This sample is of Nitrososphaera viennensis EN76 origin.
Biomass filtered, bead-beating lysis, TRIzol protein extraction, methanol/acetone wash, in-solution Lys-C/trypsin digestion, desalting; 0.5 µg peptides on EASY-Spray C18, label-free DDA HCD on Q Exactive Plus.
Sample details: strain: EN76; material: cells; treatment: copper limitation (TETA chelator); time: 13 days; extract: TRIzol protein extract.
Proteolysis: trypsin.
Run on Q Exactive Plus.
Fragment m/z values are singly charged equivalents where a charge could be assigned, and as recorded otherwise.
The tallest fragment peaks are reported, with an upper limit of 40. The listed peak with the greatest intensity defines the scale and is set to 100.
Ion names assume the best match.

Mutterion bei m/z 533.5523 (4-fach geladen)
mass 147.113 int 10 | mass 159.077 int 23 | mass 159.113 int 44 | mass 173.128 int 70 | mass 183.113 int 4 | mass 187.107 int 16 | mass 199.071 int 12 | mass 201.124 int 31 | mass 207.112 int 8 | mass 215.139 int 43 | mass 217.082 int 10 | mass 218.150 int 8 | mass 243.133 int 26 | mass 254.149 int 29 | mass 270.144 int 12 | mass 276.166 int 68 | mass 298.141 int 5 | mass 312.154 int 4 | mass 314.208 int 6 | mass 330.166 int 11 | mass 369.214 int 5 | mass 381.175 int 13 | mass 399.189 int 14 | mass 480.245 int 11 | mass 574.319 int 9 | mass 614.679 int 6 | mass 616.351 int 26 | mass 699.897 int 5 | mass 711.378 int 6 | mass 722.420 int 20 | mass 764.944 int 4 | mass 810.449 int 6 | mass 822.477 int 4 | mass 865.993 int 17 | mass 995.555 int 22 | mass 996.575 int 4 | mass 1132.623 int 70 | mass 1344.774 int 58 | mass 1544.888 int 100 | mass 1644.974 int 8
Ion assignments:
147.11: y1
159.08: b2
159.11: int. SV-CO
187.11: int. SV
199.07: int. ES-H2O
201.12: y2-NH3
215.14: int. LE-CO
217.08: int. ES
218.15: y2
243.13: int. LE
254.15: b3-H2O
312.15: int. SLE-H2O
314.21: y3-NH3
330.17: int. SLE
574.32: y5
616.35: y11++
711.38: y6
722.42: y13++
810.45: y7
822.48: y15++
865.99: y16++
995.56: y9
1132.62: y10
1344.77: y12
1544.89: y14
Sequence: ASLESVTVIVHGKVHENLAK
How sure: 99%
Calculated mass: 2130.1797 Da
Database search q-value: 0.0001
Source protein: Uncharacterized protein (NVIE_014250, A0A060HK41)
Observed mass: 2130.180 Da
Order not fixed by the main ion series: A1-S2, L3-E4, G12-K13, E16-L18